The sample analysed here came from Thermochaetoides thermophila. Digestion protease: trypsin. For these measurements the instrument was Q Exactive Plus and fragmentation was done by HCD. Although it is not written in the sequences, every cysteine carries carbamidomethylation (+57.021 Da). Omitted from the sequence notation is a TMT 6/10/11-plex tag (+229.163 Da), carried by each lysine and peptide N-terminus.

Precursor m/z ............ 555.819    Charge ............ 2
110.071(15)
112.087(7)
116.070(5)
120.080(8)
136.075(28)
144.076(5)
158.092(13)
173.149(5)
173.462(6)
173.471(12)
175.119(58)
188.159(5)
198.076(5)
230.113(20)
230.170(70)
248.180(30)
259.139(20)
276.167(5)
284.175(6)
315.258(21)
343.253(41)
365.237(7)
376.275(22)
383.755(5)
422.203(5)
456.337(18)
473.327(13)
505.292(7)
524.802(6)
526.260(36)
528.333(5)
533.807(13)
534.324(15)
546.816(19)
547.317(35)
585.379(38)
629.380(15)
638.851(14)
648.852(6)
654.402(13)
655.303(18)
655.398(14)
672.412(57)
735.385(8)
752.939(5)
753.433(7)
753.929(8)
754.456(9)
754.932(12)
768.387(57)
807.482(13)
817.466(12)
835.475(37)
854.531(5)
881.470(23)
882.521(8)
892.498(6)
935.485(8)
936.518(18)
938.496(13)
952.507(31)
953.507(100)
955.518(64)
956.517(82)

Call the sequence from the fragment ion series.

The 2+ precursor at m/z 555.819 corresponds to a neutral mass of 1109.623 Da.

y ions: C-terminus first, starting mass water plus a proton (19.018):
y1 175.119: +156.101 = R
y2 276.167: +101.048 = T
y4 526.260: +250.093 = a mass that would fit S + Y
y5 655.303: +129.043 = E
y6 768.387: +113.084 = L/I
What is left from the last y ion to MH+: 342.24 = L/I with the terminal +229.16

b ladder, starting at 1.007 for a proton, read from the N-terminus:
b1 343.253: +342.246 = L/I with the terminal +229.16
b2 456.337: +113.084 = L/I
b3 585.379: +129.042 = E
b4 672.412: +87.033 = S
b5 835.475: +163.063 = Y
b6 936.518: +101.043 = T
(MH+ - H2O) less the final b ion: 156.10 = R

The matched sequence, IIESYTR, has a theoretical mass of 1109.628 Da. The mass differences alone cannot distinguish L from I.

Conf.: almost certain
Peak labels:
y1 175.119
y2 276.167
y4 526.260
y5 655.303
y6 768.387
b1 343.253
b2 456.337
b3 585.379
b4 672.412
b5 835.475
b6 936.518
y1-NH3 158.092
y2-NH3 259.139
y3-NH3 422.203
b4-H2O 654.402
b5-H2O 817.466
a1 315.258
a5 807.482
precursor-H2O++ 546.816
imm(R-NH3) 112.087
imm(Y) 136.075
cleaved tag 230.170